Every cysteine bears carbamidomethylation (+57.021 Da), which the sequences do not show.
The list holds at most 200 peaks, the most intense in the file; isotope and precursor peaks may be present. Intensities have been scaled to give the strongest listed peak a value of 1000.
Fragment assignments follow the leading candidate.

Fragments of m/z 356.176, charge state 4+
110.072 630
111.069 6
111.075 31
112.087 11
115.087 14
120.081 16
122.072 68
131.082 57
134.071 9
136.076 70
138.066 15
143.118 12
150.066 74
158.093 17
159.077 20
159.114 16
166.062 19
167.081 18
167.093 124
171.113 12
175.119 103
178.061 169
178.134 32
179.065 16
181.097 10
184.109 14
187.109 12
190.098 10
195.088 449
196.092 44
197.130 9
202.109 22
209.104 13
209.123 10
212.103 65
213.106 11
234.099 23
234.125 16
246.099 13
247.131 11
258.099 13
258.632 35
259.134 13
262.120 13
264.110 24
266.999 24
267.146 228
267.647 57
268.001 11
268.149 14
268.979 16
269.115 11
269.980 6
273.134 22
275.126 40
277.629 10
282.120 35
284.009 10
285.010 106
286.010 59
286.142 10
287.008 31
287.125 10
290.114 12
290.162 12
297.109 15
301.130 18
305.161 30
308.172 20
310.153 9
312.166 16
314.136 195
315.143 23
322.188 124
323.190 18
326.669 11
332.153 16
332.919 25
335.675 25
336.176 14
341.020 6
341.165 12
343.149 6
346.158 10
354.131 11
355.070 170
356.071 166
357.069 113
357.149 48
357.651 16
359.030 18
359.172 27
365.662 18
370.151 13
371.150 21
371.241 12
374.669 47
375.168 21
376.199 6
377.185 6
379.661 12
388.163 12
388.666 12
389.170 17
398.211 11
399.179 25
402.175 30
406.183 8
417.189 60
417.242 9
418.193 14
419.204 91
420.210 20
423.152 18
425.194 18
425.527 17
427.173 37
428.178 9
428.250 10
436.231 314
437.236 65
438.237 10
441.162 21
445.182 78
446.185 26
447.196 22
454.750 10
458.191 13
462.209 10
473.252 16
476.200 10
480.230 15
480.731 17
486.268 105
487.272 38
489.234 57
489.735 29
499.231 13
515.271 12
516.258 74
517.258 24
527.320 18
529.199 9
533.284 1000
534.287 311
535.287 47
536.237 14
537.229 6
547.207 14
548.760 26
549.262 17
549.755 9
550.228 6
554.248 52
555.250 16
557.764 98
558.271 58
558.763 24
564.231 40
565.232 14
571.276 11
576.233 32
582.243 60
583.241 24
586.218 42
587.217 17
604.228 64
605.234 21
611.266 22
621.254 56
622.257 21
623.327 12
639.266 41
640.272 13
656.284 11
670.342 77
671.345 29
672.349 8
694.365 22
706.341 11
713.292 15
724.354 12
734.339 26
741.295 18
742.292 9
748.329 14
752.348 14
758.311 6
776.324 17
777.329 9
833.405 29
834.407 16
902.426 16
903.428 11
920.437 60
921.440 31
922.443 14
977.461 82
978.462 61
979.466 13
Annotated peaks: 175.119 -> y1 +R, 322.188 -> y2 +F, 436.231 -> y3 +N, 533.284 -> y4 +P, 267.146 -> y4++, 670.342 -> y5 +H, 335.675 -> y5++, 833.405 -> y6 +Y, 920.437 -> y7 +S, 977.461 -> y8 +G, 489.234 -> y8++, 557.764 -> y9++ +H, 171.113 -> b2 +LG, 308.172 -> b3 +H, 752.348 -> b7, 158.093 -> y1-NH3, 305.161 -> y2-NH3, 419.204 -> y3-NH3, 515.271 -> y4-H2O, 516.258 -> y4-NH3, 258.632 -> y4-NH3++, 902.426 -> y7-H2O, 480.230 -> y8-H2O++, 548.760 -> y9-H2O++, 290.162 -> b3-H2O, 571.276 -> b6-H2O, 286.142 -> b6-H2O++, 734.339 -> b7-H2O, 143.118 -> a2, 724.354 -> a7, 167.093 -> GH-CO internal, 184.109 -> PN-CO internal, 195.088 -> GH internal, 212.103 -> PN internal, 234.125 -> NF-CO internal, 247.131 -> HH-CO internal, 262.120 -> NF internal, 264.110 -> HGS-H2O internal, 273.134 -> YH-CO internal, 275.126 -> HH internal, 282.120 -> HGS internal, 301.130 -> YH internal, 359.172 -> PNF internal, 370.151 -> SYH-H2O internal, 388.163 -> SYH internal, 389.170 -> GHHG internal, 445.182 -> HGSY internal, 110.072 -> immonium H, 112.087 -> immonium R-NH3, 120.081 -> immonium F, 136.076 -> immonium Y, 111.075 -> immonium H isotope, 196.092 -> GH internal isotope, 213.106 -> PN internal isotope, 259.134 -> y4-NH3++ isotope, 267.647 -> y4++ isotope, 268.149 -> y4++ 2nd isotope, 323.190 -> y2 isotope, 336.176 -> y5++ isotope, 420.210 -> y3-NH3 isotope, 437.236 -> y3 isotope, 438.237 -> y3 2nd isotope, 446.185 -> HGSY internal isotope, 480.731 -> y8-H2O++ isotope, 489.735 -> y8++ isotope, 517.258 -> y4-NH3 isotope, 534.287 -> y4 isotope, 535.287 -> y4 2nd isotope, 549.262 -> y9-H2O++ isotope, 558.271 -> y9++ isotope, 671.345 -> y5 isotope, 672.349 -> y5 2nd isotope, 834.407 -> y6 isotope, 903.428 -> y7-H2O isotope, 921.440 -> y7 isotope, 922.443 -> y7 2nd isotope, 978.462 -> y8 isotope, 979.466 -> y8 2nd isotope
Best candidate: LGHHGSYHPNFR (near certain, 99%)
PTMs: none
Monoisotopic mass: 1420.6749 Da
Measured neutral mass: 1420.675 Da

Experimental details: organism=Homo sapiens. Peptides were fragmented with HCD.